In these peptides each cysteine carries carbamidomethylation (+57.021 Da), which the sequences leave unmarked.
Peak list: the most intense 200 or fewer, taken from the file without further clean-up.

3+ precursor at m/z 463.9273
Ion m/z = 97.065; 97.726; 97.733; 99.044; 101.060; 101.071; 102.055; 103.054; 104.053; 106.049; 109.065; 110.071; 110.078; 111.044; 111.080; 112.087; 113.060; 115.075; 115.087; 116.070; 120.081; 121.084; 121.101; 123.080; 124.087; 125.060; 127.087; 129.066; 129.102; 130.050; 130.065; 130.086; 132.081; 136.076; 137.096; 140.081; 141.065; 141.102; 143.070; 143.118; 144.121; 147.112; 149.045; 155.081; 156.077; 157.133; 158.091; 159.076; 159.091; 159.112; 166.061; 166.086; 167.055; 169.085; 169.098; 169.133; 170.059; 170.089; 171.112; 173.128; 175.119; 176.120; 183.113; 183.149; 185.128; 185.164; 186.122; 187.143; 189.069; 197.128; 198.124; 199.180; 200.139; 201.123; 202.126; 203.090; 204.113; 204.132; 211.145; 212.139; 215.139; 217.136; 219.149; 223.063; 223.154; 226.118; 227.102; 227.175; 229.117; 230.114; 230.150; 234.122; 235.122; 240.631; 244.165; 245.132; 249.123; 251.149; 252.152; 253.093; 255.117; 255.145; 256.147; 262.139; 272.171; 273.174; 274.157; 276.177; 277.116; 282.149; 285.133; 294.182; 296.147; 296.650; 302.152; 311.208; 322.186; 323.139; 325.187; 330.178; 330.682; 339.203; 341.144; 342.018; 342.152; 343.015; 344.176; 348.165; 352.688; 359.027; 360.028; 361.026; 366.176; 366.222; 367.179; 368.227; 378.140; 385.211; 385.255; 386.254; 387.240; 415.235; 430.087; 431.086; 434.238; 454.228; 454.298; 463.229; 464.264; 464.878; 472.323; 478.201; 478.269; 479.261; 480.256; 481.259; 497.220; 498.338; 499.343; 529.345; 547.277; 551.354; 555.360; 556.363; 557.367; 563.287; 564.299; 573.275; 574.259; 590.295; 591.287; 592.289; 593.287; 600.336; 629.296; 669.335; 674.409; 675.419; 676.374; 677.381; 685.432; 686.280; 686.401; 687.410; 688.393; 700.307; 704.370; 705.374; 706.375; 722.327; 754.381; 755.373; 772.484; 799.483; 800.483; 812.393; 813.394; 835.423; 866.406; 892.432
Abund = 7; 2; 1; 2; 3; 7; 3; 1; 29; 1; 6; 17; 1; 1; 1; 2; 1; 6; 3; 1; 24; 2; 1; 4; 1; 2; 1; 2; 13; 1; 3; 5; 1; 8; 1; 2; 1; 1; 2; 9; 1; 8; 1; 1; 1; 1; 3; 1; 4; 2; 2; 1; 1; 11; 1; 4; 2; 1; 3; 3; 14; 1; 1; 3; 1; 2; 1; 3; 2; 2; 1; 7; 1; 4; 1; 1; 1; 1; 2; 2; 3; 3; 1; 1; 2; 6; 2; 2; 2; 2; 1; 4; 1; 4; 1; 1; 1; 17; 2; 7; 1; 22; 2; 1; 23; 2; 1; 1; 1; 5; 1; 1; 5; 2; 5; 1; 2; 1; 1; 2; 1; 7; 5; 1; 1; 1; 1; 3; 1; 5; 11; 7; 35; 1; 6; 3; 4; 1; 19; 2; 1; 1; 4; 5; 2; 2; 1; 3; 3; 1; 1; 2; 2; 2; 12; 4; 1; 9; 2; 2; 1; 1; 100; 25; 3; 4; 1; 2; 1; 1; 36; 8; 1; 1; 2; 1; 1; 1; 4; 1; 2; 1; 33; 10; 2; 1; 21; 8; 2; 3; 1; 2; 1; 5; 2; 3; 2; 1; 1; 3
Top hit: LHDPQLMGIIPR
Certainty: 0.99
Modified residues: none; Chemical formula: C62H104N18O16S; Error: +0.2 ppm; Share of listed intensity explained: 64%; Bond coverage: 9 of 11; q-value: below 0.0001; Measured neutral mass: 1388.760 Da
Explained peaks:
imm Q: 101.071
imm M: 104.053
imm H: 110.071
imm R-NH3: 112.087
internal GI-CO: 143.118
internal GI-CO 13C: 144.121
y1-NH3: 158.091
internal GI: 171.112
y1: 175.119
y1 13C: 176.120
internal IP-CO: 183.149
internal MG: 189.069
internal PQ-CO: 198.124
internal II-CO: 199.180
internal IP: 211.145
internal LM-CO: 217.136
a2: 223.154
internal PQ: 226.118
internal II: 227.175
internal LM: 245.132
b2: 251.149
b2 13C: 252.152
internal HD: 253.093
y2-NH3: 255.145
y2-NH3 13C: 256.147
y2: 272.171
y2 13C: 273.174
b5++: 296.147
b5++ 13C: 296.650
internal LMG: 302.152
internal PQL: 339.203
internal DPQ: 341.144
b6-NH3++: 344.176
b3-H2O: 348.165
b6++: 352.688
b3: 366.176
b3 13C: 367.179
y3-NH3: 368.227
y3: 385.255
y3 13C: 386.254
internal LMGI: 415.235
internal DPQL: 454.228
internal HDPQ: 478.201
y4: 498.338
y4 13C: 499.343
y5: 555.360
y5 13C: 556.363
y5 13C2: 557.367
b5-H2O: 573.275
b5-NH3: 574.259
b5: 591.287
b5 13C: 592.289
b5 13C2: 593.287
a6: 676.374
a6 13C: 677.381
y6: 686.401
y6 13C: 687.410
b6: 704.370
b6 13C: 705.374
b6 13C2: 706.375
y7: 799.483
y7 13C: 800.483
b8: 892.432

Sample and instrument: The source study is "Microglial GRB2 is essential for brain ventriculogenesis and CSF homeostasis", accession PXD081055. organism=Mus musculus. Proteolysis was carried out with trypsin. Setup: Q Exactive Plus, HCD.